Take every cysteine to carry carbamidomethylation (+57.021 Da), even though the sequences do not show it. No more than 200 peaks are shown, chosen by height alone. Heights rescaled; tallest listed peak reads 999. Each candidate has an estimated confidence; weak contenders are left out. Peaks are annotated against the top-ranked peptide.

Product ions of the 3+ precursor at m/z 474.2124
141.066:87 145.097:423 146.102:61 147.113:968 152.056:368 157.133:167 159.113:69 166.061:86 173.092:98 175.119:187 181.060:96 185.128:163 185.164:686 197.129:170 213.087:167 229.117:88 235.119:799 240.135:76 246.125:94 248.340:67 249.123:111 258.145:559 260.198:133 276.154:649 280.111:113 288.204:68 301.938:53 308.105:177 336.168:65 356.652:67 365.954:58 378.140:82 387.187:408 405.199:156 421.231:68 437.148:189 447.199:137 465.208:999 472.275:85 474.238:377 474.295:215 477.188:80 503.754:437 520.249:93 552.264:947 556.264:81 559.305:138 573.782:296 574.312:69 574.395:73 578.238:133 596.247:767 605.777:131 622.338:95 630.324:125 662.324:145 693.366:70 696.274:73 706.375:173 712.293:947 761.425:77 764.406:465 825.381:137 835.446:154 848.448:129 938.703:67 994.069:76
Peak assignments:
mz,ion
147.113,y1
276.154,y2
405.199,y3
552.264,y4
712.293,y5
356.652,y5 2+
825.381,y6
235.119,b2
336.168,b3
465.208,b4
596.247,b5
258.145,y2-H2O
387.187,y3-H2O
447.199,b4-H2O
578.238,b5-H2O
280.111,internal-CF-CO
308.105,internal-CF
437.148,internal-CFE
Putative peptide: PHTEMLCFEEK, probability 0.99
PTMs: only the fixed ones
Elemental formula: C61H93N15O20S2
Calculated monoisotopic mass: 1419.6163 Da
Precursor error: -0.6 ppm
Backbone bonds with an ion: 9 of 10
Protein: Nucleolar protein 14 (nol-14, Q9N3Q9)
Organism: Caenorhabditis elegans
Stretches of unproven order: P1-H2

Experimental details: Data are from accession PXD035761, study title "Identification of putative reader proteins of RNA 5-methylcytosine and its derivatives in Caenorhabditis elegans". The origin of the sample is Caenorhabditis elegans. Recorded for this sample: material: whole worm lysate, RNA bait pulldown; time: gravid adult; medium: NGM plates with E. coli HB101. Proteins were cut into peptides with trypsin. Acquisition was done on Q Exactive. The peak lists were processed by MaxQuant, which moves fragments of known charge to their 1+ m/z.